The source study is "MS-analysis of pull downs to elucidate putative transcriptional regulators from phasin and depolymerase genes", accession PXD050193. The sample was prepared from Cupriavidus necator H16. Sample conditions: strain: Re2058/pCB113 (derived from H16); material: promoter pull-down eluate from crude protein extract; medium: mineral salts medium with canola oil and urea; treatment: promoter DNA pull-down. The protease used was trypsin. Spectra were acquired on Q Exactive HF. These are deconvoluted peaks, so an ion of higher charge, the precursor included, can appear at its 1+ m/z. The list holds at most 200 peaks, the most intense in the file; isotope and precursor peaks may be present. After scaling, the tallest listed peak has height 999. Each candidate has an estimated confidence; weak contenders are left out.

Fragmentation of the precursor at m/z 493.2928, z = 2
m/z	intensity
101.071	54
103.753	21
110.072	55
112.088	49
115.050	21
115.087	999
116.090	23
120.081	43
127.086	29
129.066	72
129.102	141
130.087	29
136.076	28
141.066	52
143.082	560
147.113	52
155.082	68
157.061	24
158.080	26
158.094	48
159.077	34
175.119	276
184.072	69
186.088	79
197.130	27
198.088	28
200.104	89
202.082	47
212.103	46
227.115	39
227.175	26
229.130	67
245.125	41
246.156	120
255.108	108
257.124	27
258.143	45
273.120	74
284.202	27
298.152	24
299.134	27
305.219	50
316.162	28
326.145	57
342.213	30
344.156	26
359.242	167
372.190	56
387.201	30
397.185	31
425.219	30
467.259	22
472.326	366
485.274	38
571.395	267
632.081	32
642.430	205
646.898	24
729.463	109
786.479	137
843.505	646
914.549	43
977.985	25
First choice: AAGGSAVLLAR
Confidence in the match: very high
Modified residues: none
Elemental formula: C42H76N14O13
Theoretical neutral mass: 984.5716 Da
Intensity explained: 81%
Bonds covered: 10 of 10
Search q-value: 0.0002
Protein's organism: Cupriavidus necator
Measured neutral mass: 984.571 Da
Peak labels:
mz,ion
101.07,int AG-CO
112.09,R-NH3 immonium
115.05,int GG
115.09,a2
116.09,a2 M+1
129.07,int AG
141.07,int SA-H2O
143.08,b2
158.09,y1-NH3
159.08,int SA
175.12,y1
184.07,int GGS-H2O
186.09,int AGG
200.10,b3
202.08,int GGS
227.18,int LL
229.13,y2-NH3
246.16,y2
257.12,b4
258.14,int SAV
273.12,int AGGS
316.16,a5
326.15,b5-H2O
342.21,y3-NH3
344.16,b5
359.24,y3
397.19,b6-H2O
472.33,y4
571.40,y5
642.43,y6
729.46,y7
786.48,y8
843.51,y9
914.55,y10